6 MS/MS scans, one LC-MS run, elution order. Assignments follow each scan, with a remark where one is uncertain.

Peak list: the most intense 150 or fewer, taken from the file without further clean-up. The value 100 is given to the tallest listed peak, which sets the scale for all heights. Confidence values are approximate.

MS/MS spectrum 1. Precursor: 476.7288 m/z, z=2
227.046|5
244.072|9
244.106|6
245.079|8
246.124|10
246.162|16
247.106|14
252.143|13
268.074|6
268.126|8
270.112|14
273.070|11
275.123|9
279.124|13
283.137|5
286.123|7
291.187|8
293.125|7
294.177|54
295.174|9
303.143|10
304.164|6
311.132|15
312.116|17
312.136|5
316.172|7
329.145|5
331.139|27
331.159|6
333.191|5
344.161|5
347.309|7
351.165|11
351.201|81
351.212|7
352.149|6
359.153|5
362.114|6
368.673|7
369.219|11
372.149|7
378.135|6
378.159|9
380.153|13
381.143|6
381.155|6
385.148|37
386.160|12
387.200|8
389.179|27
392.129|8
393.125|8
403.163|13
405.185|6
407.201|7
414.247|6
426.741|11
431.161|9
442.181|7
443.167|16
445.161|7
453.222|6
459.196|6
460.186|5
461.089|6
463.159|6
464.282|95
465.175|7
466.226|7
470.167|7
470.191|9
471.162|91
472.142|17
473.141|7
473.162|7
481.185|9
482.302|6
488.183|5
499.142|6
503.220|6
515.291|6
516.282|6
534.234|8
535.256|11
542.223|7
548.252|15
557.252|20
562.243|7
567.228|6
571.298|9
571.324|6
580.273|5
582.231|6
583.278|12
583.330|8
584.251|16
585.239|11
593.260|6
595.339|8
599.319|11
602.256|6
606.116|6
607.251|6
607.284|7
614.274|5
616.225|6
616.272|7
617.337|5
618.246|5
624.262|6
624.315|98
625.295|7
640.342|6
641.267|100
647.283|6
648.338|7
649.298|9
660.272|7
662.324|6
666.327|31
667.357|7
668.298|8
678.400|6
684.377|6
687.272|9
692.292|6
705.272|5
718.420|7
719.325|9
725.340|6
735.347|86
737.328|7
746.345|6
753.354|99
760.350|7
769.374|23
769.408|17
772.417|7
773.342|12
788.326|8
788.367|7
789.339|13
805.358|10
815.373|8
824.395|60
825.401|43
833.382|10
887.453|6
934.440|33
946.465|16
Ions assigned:
  294.177 y2+
  351.201 y3+
  464.282 y4+
  624.315 y5+
  753.354 y6+
  824.395 y7+
  329.145 b3+
  602.256 b5+
  333.191 y3-H2O+
  607.284 y5-NH3+
  735.347 y6-H2O+
  368.673 y6-NH3++
  311.132 b3-H2O+
  312.116 b3-NH3+
  471.162 b4-H2O+
  472.142 b4-NH3+
  584.251 b5-H2O+
  585.239 b5-NH3+
  641.267 b6-H2O+
  788.326 b7-H2O+
  331.139 int C(+57.02)LG
  403.163 int EC(+57.02)L
  460.186 int EC(+57.02)LG
  312.136 b3-H2O+ M+1
  473.141 b4-NH3+ M+1
  825.401 y7+ M+1
Assignment: QAEC(+57.02)LGFK, confident, 99%

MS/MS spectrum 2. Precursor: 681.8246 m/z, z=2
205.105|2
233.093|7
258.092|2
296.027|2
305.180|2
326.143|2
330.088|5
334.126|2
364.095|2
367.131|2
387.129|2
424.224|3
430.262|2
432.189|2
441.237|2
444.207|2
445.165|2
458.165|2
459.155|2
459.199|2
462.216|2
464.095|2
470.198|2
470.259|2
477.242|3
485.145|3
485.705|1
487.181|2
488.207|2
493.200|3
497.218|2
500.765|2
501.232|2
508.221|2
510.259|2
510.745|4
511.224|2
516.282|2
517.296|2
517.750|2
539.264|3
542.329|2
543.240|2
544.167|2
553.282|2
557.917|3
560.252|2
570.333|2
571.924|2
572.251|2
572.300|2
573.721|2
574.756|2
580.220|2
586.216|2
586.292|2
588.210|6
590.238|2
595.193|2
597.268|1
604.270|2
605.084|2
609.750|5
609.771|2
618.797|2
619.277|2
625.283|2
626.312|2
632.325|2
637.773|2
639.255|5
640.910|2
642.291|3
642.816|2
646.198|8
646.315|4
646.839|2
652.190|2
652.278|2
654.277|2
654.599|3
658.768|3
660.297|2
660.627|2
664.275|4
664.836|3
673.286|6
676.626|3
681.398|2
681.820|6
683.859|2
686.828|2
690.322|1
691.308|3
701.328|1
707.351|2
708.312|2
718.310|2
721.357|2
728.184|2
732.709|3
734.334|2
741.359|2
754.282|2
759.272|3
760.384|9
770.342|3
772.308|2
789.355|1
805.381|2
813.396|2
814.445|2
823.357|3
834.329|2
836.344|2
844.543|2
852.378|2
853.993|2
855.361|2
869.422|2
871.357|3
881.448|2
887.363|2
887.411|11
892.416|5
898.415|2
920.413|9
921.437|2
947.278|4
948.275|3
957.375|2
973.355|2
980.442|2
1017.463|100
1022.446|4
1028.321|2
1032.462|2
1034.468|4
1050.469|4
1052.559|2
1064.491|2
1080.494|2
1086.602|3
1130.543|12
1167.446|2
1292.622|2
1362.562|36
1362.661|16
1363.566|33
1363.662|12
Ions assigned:
  430.262 y4+
  517.296 y5+
  632.325 y6+
  760.384 y7+
  920.413 y8+
  1017.463 y9+
  1130.543 y10+
  233.093 b2+
  681.820 p++
  588.210 int PC(+57.02)QDS
Assignment: TMIPC(+57.02)QDSPSVK, confident, 99%

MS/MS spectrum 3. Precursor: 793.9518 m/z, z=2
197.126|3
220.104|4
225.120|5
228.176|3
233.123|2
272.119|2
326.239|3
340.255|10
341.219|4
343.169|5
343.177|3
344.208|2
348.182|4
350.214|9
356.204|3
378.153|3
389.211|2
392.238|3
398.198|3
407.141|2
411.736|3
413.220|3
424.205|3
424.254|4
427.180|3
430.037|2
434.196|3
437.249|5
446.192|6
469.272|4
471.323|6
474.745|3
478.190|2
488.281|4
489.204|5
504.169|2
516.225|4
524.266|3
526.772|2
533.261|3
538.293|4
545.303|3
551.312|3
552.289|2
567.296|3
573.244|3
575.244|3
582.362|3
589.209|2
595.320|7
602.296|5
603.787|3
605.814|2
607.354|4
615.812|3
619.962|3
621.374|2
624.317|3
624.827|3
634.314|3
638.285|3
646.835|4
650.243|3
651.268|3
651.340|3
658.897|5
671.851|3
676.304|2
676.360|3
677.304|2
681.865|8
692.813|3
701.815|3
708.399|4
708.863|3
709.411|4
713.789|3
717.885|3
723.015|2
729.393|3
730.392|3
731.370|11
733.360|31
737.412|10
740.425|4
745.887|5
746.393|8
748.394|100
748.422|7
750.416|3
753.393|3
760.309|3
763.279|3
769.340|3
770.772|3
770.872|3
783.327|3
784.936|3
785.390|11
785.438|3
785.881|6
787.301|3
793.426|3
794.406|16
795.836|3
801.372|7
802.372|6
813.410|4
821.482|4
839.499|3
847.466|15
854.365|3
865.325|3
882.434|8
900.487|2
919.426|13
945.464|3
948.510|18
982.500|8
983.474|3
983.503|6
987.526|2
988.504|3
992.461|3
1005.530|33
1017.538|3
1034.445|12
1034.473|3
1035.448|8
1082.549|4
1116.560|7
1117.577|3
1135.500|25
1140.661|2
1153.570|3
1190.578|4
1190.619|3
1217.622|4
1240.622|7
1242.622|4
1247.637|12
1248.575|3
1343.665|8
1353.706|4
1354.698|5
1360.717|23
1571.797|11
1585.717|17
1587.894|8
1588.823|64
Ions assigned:
  488.281 y4+
  651.340 y5+
  748.394 y6+
  847.466 y7+
  948.510 y8+
  1005.530 y9+
  567.296 y10++
  1190.619 y11+
  1247.637 y12+
  624.317 y12++
  1360.717 y13+
  737.412 y14++
  340.255 b3+
  582.362 b6+
  740.425 b8+
  839.499 b9+
  634.314 y5-NH3+
  731.370 y6-NH3+
  987.526 y9-H2O+
  988.504 y9-NH3+
  1116.560 y10-NH3+
  615.812 y12-NH3++
  1343.665 y13-NH3+
  671.851 y13-H2O++
  621.374 b7-H2O+
  821.482 b9-H2O+
  784.936 p-H2O++
  341.219 int LIGG
  489.204 int PYNN
  785.438 p-H2O++ M+1
Assignment: LLIGGQGTVPYNNLK, confident, 99%

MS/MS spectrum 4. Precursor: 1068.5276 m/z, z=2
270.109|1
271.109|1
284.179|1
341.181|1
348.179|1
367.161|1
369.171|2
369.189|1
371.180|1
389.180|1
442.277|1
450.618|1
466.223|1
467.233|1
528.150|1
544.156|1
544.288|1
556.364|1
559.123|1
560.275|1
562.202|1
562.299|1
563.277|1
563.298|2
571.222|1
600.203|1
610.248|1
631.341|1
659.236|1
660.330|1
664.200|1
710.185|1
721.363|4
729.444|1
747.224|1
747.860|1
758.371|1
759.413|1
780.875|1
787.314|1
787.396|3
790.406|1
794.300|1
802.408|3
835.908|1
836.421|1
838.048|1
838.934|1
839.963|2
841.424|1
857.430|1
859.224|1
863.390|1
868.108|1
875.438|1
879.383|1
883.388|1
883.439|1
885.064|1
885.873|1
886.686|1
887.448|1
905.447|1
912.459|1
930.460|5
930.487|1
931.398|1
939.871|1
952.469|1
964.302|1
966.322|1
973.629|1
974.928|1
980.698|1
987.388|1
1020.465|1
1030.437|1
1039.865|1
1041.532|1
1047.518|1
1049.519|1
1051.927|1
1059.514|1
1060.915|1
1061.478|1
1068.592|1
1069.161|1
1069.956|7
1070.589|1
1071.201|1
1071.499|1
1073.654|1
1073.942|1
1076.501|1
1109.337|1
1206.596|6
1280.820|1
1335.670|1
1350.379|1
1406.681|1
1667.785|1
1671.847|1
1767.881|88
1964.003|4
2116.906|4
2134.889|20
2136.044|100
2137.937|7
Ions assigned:
  721.363 y5+
  1206.596 y9+
  787.396 y13++
  835.908 y14++
  1767.881 y15+
  1964.003 y17+
  270.109 b3+
  369.171 b4+
  466.223 b5+
  563.277 b6+
  660.330 b7+
  802.408 b9+
  930.460 b10+
  912.459 b10-H2O+
  341.181 a4+
  1059.514 p-H2O++
  2136.044 p+
  389.180 int PQY
  562.299 int PPPAAQ
Assignment: GDPVPPPAAQPPQYPWYQK, probable, 90%

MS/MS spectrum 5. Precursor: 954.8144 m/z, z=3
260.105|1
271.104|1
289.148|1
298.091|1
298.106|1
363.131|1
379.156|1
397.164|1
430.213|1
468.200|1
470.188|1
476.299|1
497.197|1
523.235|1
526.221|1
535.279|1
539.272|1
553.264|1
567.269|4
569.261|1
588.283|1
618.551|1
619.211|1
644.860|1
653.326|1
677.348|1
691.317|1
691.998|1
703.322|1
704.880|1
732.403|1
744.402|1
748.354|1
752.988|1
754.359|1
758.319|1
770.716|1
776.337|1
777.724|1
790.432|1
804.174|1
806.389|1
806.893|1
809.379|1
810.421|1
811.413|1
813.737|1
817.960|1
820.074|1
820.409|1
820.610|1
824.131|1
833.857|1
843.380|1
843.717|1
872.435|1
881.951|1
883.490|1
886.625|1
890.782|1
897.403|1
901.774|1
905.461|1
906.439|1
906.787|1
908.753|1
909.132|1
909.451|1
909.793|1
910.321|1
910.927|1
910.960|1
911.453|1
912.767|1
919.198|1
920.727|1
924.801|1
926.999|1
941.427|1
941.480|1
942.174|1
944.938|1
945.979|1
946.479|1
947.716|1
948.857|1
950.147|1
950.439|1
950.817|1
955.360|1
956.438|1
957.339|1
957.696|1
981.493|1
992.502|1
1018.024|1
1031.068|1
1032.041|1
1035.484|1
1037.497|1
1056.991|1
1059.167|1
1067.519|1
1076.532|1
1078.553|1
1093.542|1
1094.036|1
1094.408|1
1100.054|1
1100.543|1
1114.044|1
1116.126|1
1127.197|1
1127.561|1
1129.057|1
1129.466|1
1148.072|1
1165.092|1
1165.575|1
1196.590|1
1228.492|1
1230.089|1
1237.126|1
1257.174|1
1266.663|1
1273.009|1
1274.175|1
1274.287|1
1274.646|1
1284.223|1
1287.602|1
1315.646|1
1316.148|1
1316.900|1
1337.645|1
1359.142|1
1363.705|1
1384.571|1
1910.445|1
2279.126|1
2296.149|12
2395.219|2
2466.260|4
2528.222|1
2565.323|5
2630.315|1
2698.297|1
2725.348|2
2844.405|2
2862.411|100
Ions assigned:
  677.348 y7+
  790.432 y8+
  905.461 y9+
  704.880 y13++
  817.960 y15++
  1100.054 y20++
  2296.149 y21+
  2395.219 y22+
  2466.260 y23+
  2565.323 y24+
  2725.348 y25+
  397.164 b3+
  468.200 b4+
  567.269 b5+
  910.960 b16++
  1093.542 b19++
  1129.057 b20++
  2528.222 b23+
  2279.126 y21-NH3+
  1274.646 y24-NH3++
  379.156 b3-H2O+
  2698.297 b25-H2O+
  539.272 a5+
  2862.411 p+
  430.213 int C(+57.02)VAV
  1094.036 b19++ M+1
Assignment: HC(+57.02)VAVPTC(+57.02)SSELLRPIHDIAAEATSK, possible, 60% or none of these, possible, 40%

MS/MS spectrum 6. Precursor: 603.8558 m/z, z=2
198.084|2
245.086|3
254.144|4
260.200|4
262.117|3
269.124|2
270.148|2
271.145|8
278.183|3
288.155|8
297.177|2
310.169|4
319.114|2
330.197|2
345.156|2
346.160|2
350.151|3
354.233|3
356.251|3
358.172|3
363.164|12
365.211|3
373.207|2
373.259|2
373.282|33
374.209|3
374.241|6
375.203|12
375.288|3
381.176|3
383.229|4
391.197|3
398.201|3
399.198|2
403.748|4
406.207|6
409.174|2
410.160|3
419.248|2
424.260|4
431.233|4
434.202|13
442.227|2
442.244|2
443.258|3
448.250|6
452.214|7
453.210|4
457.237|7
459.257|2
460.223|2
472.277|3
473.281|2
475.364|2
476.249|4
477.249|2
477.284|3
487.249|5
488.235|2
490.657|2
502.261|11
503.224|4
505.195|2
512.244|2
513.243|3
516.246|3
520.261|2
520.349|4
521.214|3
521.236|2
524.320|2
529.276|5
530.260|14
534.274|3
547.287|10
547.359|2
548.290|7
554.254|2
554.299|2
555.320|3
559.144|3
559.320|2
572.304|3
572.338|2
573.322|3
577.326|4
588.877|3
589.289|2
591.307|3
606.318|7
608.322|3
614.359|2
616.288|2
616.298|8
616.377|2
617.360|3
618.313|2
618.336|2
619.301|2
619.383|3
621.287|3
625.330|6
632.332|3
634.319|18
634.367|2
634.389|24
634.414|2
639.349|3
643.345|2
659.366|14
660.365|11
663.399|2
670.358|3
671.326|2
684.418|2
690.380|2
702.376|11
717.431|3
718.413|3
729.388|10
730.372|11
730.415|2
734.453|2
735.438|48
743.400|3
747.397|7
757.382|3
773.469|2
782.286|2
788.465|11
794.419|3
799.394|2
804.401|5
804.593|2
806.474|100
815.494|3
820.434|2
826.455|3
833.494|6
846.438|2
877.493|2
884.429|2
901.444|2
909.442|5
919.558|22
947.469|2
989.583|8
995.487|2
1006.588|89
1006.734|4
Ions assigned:
  260.200 y2+
  373.282 y3+
  520.349 y4+
  634.389 y5+
  735.438 y6+
  806.474 y7+
  403.748 y7++
  919.558 y8+
  1006.588 y9+
  288.155 b3+
  472.277 b5+
  573.322 b6+
  356.251 y3-NH3+
  617.360 y5-NH3+
  717.431 y6-H2O+
  718.413 y6-NH3+
  788.465 y7-H2O+
  989.583 y9-NH3+
  270.148 b3-H2O+
  383.229 b4-H2O+
  555.320 b6-H2O+
  262.117 int NF
  345.156 int TNF-H2O
  363.164 int TNF
  373.207 int SLAT
  374.241 int FLL
  375.203 int NFL
  434.202 int ATNF
  476.249 int TNFL
  477.249 int TNFL M+1
Assignment: SISLATNFLLK, confident, 99%

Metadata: enzyme=trypsin. MS instrument: timsTOF Pro.